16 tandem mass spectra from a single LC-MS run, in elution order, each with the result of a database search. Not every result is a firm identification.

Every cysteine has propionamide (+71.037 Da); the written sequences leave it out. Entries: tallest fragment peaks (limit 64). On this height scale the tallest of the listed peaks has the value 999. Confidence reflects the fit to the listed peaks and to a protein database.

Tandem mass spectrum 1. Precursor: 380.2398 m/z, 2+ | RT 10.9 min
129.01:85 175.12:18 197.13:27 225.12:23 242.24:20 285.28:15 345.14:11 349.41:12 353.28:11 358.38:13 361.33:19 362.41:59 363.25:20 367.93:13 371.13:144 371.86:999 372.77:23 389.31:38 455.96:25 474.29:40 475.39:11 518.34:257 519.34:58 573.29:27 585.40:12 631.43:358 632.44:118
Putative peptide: unidentified

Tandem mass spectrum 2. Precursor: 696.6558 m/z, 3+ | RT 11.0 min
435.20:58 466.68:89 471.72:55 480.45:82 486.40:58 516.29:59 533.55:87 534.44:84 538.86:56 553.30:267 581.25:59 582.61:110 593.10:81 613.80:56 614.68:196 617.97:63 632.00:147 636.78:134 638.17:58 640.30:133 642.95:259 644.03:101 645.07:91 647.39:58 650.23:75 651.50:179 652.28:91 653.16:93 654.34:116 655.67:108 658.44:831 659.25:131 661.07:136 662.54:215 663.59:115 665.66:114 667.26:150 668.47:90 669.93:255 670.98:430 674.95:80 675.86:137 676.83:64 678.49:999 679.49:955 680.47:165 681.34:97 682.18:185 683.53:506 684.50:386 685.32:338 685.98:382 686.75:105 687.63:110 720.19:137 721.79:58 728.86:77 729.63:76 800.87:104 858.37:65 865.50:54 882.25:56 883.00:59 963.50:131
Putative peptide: none found

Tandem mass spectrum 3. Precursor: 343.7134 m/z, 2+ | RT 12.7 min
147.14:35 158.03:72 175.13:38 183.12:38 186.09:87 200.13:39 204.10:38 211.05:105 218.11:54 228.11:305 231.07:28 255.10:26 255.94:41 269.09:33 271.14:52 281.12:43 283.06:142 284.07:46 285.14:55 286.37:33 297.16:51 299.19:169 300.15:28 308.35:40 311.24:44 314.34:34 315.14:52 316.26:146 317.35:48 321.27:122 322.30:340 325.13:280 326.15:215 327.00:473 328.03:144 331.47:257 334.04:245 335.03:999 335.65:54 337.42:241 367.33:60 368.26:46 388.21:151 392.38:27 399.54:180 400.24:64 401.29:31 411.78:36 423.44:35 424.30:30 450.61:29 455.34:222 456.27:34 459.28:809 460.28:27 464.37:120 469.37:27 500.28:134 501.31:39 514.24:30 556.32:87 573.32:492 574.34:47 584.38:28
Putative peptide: INAGIAK
Confidence in the match: high, 90%
Formula: C30H55N9O9
Peak annotations:
147.14 35 y1
158.03 72 ?
175.13 38 ?
183.12 38 ?
186.09 87 ?
200.13 39 ?
204.10 38 ?
211.05 105 b2-NH3
218.11 54 y2
228.11 305 b2
231.07 28 ?
255.10 26 ?
255.94 41 ?
269.09 33 ?
271.14 52 a3
281.12 43 b3-H2O
283.06 142 ?
284.07 46 ?
285.14 55 ?
286.37 33 ?
297.16 51 ?
299.19 169 b3
300.15 28 ?
308.35 40 ?
311.24 44 ?
314.34 34 ?
315.14 52 ?
316.26 146 ?
317.35 48 ?
321.27 122 ?
322.30 340 ?
325.13 280 ?
326.15 215 ?
327.00 473 ?
328.03 144 ?
331.47 257 ?
334.04 245 ?
335.03 999 precursor-H2O 2+
335.65 54 ?
337.42 241 ?
367.33 60 ?
368.26 46 ?
388.21 151 y4
392.38 27 ?
399.54 180 ?
400.24 64 ?
401.29 31 ?
411.78 36 ?
423.44 35 ?
424.30 30 ?
450.61 29 ?
455.34 222 ?
456.27 34 ?
459.28 809 y5
460.28 27 y5 isotope
464.37 120 ?
469.37 27 ?
500.28 134 ?
501.31 39 ?
514.24 30 ?
556.32 87 y6-NH3
573.32 492 y6
574.34 47 y6 isotope
584.38 28 ?

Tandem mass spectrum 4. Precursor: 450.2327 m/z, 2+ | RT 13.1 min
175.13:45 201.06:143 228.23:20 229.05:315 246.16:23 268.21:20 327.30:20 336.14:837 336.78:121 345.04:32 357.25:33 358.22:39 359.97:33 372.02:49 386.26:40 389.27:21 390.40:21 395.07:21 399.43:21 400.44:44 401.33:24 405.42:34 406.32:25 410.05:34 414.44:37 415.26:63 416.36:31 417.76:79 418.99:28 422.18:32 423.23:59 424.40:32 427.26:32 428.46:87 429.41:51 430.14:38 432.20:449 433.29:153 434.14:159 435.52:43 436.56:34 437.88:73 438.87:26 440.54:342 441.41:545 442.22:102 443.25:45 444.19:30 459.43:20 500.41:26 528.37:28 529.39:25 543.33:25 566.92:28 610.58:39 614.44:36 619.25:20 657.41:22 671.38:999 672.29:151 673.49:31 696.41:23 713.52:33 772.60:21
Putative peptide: VEPDGGVAR
Confidence in the match: moderate, 80%
Peak annotations:
175.13 45 y1
201.06 143 a2
228.23 20 y2-H2O
229.05 315 b2
246.16 23 y2
268.21 20 ?
327.30 20 y3-H2O
336.14 837 y7 2+
336.78 121 ?
345.04 32 ?
357.25 33 ?
358.22 39 ?
359.97 33 ?
372.02 49 ?
386.26 40 ?
389.27 21 ?
390.40 21 ?
395.07 21 ?
399.43 21 ?
400.44 44 ?
401.33 24 ?
405.42 34 ?
406.32 25 ?
410.05 34 ?
414.44 37 ?
415.26 63 ?
416.36 31 ?
417.76 79 ?
418.99 28 ?
422.18 32 ?
423.23 59 b4-H2O
424.40 32 ?
427.26 32 ?
428.46 87 ?
429.41 51 ?
430.14 38 ?
432.20 449 ?
433.29 153 ?
434.14 159 ?
435.52 43 ?
436.56 34 ?
437.88 73 ?
438.87 26 ?
440.54 342 ?
441.41 545 precursor-H2O 2+
442.22 102 ?
443.25 45 ?
444.19 30 ?
459.43 20 ?
500.41 26 ?
528.37 28 ?
529.39 25 ?
543.33 25 ?
566.92 28 ?
610.58 39 ?
614.44 36 ?
619.25 20 ?
657.41 22 ?
671.38 999 y7
672.29 151 y7 isotope
673.49 31 ?
696.41 23 ?
713.52 33 ?
772.60 21 ?

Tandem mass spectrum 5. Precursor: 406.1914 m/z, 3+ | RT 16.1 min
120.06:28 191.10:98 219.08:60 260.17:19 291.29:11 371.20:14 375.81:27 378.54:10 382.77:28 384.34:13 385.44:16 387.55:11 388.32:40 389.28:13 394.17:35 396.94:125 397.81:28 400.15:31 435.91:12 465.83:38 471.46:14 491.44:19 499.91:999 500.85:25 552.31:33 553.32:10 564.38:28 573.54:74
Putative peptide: AFGAENHEVDK
Confidence in the match: high, 90%
Formula: C52H77N15O19
Peak annotations:
120.06 28 imm. F
191.10 98 a2
219.08 60 b2
260.17 19 ?
291.29 11 ?
371.20 14 ?
375.81 27 ?
378.54 10 ?
382.77 28 ?
384.34 13 ?
385.44 16 ?
387.55 11 ?
388.32 40 ?
389.28 13 ?
394.17 35 ?
396.94 125 ?
397.81 28 ?
400.15 31 ?
435.91 12 ?
465.83 38 ?
471.46 14 ?
491.44 19 ?
499.91 999 y9 2+
500.85 25 ?
552.31 33 ?
553.32 10 ?
564.38 28 y10-H2O 2+
573.54 74 y10 2+

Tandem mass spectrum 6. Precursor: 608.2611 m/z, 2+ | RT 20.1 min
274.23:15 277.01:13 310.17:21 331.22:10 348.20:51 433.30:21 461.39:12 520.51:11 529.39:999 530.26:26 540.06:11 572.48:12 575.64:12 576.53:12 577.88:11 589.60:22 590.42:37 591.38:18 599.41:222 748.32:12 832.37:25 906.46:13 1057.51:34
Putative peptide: ASPQYEDDYK
Confidence in the match: high, 85%
Formula: C53H74N12O21
Peak annotations:
274.23 15 ?
277.01 13 ?
310.17 21 y2
331.22 10 ?
348.20 51 ?
433.30 21 ?
461.39 12 ?
520.51 11 ?
529.39 999 y8 2+
530.26 26 ?
540.06 11 ?
572.48 12 ?
575.64 12 ?
576.53 12 ?
577.88 11 ?
589.60 22 ?
590.42 37 ?
591.38 18 ?
599.41 222 precursor-H2O 2+
748.32 12 ?
832.37 25 y6
906.46 13 ?
1057.51 34 y8

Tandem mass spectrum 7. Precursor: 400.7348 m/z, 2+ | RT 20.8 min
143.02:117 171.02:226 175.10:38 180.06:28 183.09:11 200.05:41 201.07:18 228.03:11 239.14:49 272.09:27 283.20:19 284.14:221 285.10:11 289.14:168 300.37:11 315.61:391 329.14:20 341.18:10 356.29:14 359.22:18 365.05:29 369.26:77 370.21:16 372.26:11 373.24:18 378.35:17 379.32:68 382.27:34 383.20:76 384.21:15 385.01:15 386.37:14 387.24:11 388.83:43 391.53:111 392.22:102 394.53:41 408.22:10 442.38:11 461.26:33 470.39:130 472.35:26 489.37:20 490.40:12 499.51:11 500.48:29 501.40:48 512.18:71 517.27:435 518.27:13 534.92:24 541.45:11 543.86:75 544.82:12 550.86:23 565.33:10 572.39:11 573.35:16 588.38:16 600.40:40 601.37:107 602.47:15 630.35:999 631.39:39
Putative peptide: AVLDLNR
Confidence in the match: high, 85%
Formula: C34H61N11O11
Peak annotations:
143.02 117 a2
171.02 226 b2
175.10 38 y1
180.06 28 ?
183.09 11 ?
200.05 41 ?
201.07 18 ?
228.03 11 ?
239.14 49 ?
272.09 27 y2-NH3
283.20 19 ?
284.14 221 b3
285.10 11 ?
289.14 168 y2
300.37 11 ?
315.61 391 y5 2+
329.14 20 ?
341.18 10 ?
356.29 14 ?
359.22 18 ?
365.05 29 ?
369.26 77 ?
370.21 16 ?
372.26 11 ?
373.24 18 ?
378.35 17 ?
379.32 68 ?
382.27 34 ?
383.20 76 ?
384.21 15 ?
385.01 15 ?
386.37 14 ?
387.24 11 ?
388.83 43 ?
391.53 111 precursor-H2O 2+
392.22 102 ?
394.53 41 ?
408.22 10 ?
442.38 11 ?
461.26 33 ?
470.39 130 ?
472.35 26 ?
489.37 20 ?
490.40 12 ?
499.51 11 ?
500.48 29 ?
501.40 48 ?
512.18 71 b5
517.27 435 y4
518.27 13 y4 isotope
534.92 24 ?
541.45 11 ?
543.86 75 ?
544.82 12 ?
550.86 23 ?
565.33 10 ?
572.39 11 ?
573.35 16 ?
588.38 16 ?
600.40 40 ?
601.37 107 ?
602.47 15 ?
630.35 999 y5
631.39 39 y5 isotope

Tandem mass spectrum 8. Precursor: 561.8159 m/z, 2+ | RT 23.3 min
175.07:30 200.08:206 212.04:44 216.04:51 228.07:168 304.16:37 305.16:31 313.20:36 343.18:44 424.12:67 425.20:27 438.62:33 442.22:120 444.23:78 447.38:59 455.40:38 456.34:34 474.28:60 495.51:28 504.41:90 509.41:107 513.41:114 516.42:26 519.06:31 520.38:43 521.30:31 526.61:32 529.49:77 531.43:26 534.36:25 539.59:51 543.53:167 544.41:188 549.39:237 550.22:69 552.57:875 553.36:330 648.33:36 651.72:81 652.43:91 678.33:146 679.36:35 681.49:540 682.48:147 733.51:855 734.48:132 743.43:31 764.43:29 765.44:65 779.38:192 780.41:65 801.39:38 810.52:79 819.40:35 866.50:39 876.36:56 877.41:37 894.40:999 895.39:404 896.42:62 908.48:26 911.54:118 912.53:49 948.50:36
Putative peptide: QVVDGAPLAPR
Confidence in the match: low, 60%
Peak annotations:
175.07 30 y1
200.08 206 a2
212.04 44 ?
216.04 51 ?
228.07 168 b2
304.16 37 ?
305.16 31 ?
313.20 36 ?
343.18 44 y3
424.12 67 b4-H2O
425.20 27 ?
438.62 33 ?
442.22 120 b4
444.23 78 ?
447.38 59 ?
455.40 38 ?
456.34 34 ?
474.28 60 ?
495.51 28 ?
504.41 90 ?
509.41 107 ?
513.41 114 ?
516.42 26 ?
519.06 31 ?
520.38 43 ?
521.30 31 ?
526.61 32 ?
529.49 77 ?
531.43 26 ?
534.36 25 ?
539.59 51 ?
543.53 167 ?
544.41 188 ?
549.39 237 ?
550.22 69 ?
552.57 875 precursor-H2O 2+
553.36 330 ?
648.33 36 ?
651.72 81 ?
652.43 91 ?
678.33 146 ?
679.36 35 ?
681.49 540 y7
682.48 147 y7 isotope
733.51 855 ?
734.48 132 ?
743.43 31 ?
764.43 29 ?
765.44 65 ?
779.38 192 y8-NH3
780.41 65 ?
801.39 38 ?
810.52 79 ?
819.40 35 ?
866.50 39 ?
876.36 56 ?
877.41 37 ?
894.40 999 ?
895.39 404 ?
896.42 62 ?
908.48 26 ?
911.54 118 ?
912.53 49 ?
948.50 36 b10

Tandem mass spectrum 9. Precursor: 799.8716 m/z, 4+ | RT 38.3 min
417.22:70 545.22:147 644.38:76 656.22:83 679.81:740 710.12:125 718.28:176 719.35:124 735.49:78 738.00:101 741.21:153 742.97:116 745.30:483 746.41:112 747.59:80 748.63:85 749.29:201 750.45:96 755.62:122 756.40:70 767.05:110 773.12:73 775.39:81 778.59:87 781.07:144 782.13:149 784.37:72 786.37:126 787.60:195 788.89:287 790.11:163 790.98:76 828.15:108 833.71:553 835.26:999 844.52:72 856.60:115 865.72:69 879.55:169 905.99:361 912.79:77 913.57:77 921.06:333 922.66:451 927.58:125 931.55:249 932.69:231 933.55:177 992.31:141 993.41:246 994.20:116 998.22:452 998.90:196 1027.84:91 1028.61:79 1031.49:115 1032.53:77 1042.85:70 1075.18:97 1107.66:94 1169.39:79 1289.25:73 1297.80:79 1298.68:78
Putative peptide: unidentified

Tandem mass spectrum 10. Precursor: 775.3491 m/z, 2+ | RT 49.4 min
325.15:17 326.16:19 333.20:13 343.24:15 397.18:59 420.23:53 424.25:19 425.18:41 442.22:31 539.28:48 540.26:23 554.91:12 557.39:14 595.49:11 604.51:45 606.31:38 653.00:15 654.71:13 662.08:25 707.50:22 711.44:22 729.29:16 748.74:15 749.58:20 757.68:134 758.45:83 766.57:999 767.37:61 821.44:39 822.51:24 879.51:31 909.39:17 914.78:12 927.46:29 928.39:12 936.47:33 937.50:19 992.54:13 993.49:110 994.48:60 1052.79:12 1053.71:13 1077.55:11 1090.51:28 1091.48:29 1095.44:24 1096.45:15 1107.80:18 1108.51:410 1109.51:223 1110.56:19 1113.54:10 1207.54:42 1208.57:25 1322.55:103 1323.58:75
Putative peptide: unidentified

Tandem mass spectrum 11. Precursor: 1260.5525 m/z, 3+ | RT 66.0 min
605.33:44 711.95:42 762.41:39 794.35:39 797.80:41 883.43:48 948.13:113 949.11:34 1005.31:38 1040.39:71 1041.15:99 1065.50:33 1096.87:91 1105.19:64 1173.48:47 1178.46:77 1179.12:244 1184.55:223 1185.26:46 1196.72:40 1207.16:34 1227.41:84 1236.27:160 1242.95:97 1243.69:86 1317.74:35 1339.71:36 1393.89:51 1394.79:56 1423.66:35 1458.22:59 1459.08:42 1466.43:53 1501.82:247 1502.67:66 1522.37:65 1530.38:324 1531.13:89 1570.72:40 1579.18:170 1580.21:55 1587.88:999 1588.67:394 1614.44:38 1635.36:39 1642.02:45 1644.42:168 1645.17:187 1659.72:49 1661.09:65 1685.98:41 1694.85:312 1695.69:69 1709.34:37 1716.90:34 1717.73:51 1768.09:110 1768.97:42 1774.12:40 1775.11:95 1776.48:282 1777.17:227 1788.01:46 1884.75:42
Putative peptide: unassigned

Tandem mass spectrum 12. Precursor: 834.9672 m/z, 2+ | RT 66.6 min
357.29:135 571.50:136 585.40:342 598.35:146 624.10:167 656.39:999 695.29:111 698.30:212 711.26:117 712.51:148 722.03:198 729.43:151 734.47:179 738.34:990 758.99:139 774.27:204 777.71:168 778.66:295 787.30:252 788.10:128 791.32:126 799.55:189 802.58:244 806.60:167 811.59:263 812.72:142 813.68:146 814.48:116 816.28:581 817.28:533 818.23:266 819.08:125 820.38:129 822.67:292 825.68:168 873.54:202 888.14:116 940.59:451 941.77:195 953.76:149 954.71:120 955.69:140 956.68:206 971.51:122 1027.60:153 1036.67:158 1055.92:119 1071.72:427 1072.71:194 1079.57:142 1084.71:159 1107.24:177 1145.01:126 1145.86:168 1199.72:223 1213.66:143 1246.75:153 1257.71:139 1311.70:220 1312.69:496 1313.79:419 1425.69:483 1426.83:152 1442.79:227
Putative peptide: unassigned

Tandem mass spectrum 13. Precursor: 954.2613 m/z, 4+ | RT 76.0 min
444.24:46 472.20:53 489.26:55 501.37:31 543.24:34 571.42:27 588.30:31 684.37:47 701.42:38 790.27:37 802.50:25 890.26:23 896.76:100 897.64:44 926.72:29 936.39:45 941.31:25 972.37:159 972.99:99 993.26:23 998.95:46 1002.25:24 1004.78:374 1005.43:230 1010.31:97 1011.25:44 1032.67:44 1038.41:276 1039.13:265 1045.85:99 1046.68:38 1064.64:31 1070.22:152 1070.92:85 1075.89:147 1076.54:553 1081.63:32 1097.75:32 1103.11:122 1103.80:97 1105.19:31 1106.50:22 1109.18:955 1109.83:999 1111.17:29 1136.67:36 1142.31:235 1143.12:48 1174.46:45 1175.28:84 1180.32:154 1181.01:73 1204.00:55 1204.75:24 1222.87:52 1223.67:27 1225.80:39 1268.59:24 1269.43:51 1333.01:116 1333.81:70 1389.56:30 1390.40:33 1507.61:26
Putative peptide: unidentified

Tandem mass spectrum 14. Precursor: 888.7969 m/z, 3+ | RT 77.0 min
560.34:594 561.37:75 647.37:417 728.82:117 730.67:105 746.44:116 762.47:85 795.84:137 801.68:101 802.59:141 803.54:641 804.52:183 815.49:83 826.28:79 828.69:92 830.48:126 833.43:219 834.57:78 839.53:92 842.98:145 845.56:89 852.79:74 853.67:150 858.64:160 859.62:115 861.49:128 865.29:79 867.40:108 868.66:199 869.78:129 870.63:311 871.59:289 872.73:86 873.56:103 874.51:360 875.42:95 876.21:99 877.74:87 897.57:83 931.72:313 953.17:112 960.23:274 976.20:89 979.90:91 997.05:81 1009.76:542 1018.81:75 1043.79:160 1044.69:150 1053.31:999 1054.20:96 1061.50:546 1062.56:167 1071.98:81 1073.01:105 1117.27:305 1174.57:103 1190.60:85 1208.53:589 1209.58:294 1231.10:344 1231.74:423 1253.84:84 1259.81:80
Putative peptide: no peptide assigned

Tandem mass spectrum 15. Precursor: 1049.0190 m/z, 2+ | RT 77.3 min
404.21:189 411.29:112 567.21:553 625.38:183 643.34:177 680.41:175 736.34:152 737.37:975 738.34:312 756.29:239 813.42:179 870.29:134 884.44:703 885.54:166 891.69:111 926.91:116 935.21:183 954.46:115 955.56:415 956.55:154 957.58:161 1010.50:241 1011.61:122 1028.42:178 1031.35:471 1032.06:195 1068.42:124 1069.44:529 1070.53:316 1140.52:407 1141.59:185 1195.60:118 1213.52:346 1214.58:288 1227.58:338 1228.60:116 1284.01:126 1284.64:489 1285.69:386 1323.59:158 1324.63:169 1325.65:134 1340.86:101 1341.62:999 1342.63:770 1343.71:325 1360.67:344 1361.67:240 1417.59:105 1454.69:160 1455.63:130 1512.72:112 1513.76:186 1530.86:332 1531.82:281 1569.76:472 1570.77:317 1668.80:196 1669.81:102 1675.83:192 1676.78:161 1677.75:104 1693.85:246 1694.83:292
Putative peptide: unassigned

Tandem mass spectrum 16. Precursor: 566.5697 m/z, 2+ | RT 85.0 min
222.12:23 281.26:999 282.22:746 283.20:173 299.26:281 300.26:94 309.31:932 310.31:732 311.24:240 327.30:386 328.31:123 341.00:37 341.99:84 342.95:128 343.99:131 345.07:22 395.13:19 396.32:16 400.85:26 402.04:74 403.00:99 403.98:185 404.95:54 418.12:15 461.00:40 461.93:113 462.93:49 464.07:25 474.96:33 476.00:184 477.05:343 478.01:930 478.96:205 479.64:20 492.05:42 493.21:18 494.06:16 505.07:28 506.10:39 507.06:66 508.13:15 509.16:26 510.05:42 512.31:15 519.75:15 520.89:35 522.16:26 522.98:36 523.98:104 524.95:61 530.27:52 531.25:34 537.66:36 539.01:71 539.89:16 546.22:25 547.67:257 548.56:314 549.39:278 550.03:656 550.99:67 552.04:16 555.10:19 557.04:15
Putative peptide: unknown

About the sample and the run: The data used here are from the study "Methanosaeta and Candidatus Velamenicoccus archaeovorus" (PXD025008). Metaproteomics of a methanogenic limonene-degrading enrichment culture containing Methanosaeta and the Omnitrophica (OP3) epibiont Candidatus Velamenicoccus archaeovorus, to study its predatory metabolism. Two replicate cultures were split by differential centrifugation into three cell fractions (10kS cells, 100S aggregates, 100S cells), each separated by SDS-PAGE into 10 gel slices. Sample details: run type: fraction series; organism: Methanosaeta and Candidatus Velamenicoccus archaeovorus (enrichment culture); material: cells; medium: methanogenic medium with limonene as carbon source; extract: 10 000 S pellet (10kS cells); fraction: gel slice 02. Protein cleavage by trypsin. Instrument: LTQ Orbitrap Velos, CID. The fragment scans are low resolution (about ±0.5 m/z).